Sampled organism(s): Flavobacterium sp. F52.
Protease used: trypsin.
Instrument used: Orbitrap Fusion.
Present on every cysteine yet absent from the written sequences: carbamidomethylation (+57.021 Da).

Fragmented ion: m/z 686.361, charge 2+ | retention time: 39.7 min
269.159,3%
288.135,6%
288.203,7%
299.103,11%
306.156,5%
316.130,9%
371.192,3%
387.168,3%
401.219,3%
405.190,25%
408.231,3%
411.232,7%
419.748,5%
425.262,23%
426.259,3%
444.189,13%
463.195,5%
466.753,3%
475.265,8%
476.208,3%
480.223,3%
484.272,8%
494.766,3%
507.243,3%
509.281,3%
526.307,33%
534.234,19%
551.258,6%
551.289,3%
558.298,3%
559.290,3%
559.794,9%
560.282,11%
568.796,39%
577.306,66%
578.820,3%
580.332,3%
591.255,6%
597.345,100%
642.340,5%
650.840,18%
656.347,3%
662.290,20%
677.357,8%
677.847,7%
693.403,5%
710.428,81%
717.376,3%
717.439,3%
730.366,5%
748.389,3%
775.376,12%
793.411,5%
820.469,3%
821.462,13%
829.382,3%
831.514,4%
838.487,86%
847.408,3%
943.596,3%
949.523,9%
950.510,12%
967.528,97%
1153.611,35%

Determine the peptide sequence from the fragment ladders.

The precursor sits at m/z 686.361 with charge 2+, so the neutral mass is 1370.707 Da.

Here is the y series, read from the C-terminus and starting from water plus a proton (19.018):
y2 288.203: +269.185 = maybe L/I + R; order not shown
y3 425.262: +137.059 = H
y4 526.307: +101.045 = T
y5 597.345: +71.038 = A
y6 710.428: +113.083 = L/I
y7 838.487: +128.059 = Q
y8 967.528: +129.041 = E
y9 1153.611: +186.083 = W
How far from the last y ion to MH+? 218.10 = maybe A + F; order not shown

Beginning at a proton (1.007), read the b ions from the N-terminus:
b ion 405.190: +404.183 = a stretch that the mass alone does not identify
b ion 534.234: +129.044 = E
b ion 662.290: +128.056 = Q
b ion 775.376: +113.086 = L/I

These steps get as far as <gap 218.10>WEQLATH<gap 269.185>, leaving the gaps open. L stands for leucine or isoleucine, which have the same mass.

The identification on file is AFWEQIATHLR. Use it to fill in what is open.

AF accounts for the 218.10 gap (calc. 218.106).
LR accounts for the 269.185 gap (calc. 269.185).
Its calculated mass is 1370.710 Da, and the precursor gives 1370.707.

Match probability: 99%
Annotated peaks: [(288.135, "int WE-CO"), (288.203, "y2"), (316.130, "int WE"), (371.192, "int EQI"), (405.190, "b3"), (408.231, "y3-NH3"), (411.232, "y7-NH3^2+"), (419.748, "y7^2+"), (425.262, "y3"), (444.189, "int WEQ"), (463.195, "int FWE"), (475.265, "y8-H2O^2+"), (484.272, "y8^2+"), (509.281, "y4-NH3"), (526.307, "y4"), (534.234, "b4"), (568.796, "y9-NH3^2+"), (577.306, "y9^2+"), (591.255, "int FWEQ"), (597.345, "y5"), (650.840, "y10^2+"), (662.290, "b5"), (677.357, "precursor-H2O^2+"), (677.847, "precursor-NH3^2+"), (693.403, "y6-NH3"), (710.428, "y6"), (775.376, "b6"), (820.469, "y7-H2O"), (821.462, "y7-NH3"), (829.382, "b7-NH3"), (838.487, "y7"), (949.523, "y8-H2O"), (950.510, "y8-NH3"), (967.528, "y8"), (1153.611, "y9")]